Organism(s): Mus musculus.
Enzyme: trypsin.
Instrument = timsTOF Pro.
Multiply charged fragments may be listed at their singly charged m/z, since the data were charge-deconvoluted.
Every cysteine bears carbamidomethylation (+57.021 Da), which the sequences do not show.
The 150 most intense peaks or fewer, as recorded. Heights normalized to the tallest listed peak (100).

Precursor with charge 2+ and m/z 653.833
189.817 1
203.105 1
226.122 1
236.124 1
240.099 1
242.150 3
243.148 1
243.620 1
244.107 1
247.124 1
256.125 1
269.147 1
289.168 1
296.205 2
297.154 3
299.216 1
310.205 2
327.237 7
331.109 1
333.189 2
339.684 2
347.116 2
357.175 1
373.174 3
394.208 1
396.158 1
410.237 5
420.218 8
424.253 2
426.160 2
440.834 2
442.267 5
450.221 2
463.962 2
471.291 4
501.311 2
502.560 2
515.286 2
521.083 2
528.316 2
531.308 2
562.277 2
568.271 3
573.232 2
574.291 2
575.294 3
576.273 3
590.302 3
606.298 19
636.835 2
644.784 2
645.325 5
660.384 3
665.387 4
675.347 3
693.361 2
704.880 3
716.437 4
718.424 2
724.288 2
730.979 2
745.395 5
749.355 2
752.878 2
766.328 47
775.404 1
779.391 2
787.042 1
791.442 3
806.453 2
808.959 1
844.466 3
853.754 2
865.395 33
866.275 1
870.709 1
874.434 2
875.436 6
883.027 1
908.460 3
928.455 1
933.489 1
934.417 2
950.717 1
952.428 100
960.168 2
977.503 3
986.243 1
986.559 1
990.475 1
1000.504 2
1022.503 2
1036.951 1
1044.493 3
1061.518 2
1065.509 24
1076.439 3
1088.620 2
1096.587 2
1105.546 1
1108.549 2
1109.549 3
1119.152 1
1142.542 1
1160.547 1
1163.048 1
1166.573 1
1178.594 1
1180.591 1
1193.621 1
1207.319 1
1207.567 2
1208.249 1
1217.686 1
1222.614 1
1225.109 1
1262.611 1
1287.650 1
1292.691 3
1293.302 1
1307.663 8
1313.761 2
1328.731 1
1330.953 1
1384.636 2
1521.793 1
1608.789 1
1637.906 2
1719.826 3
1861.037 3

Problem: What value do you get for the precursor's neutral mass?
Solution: Take the m/z, subtract 1.00728, multiply what remains by 2, and you get 1305.651 Da.

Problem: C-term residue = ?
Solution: Residue: arginine (R).

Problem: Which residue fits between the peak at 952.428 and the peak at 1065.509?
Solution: Here the gap is 113.081, a match for leucine or isoleucine (L/I) with its residue mass of 113.084.

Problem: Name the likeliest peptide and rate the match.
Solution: GALLSVCWSTGR, probability 0.99

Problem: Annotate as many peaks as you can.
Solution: 333.189 is y3 +TGR, 420.218 is y4 +S, 606.298 is y5 +W, 766.328 is y6 +C, 865.395 is y7 +V, 952.428 is y8 +S, 1065.509 is y9 +L, 1178.594 is y10 +L, 242.150 is b3 +GAL, 442.267 is b5 +LS, 934.417 is y8-H2O, 424.253 is b5-H2O, 645.325 is parent-NH3++, 347.116 is int(CW)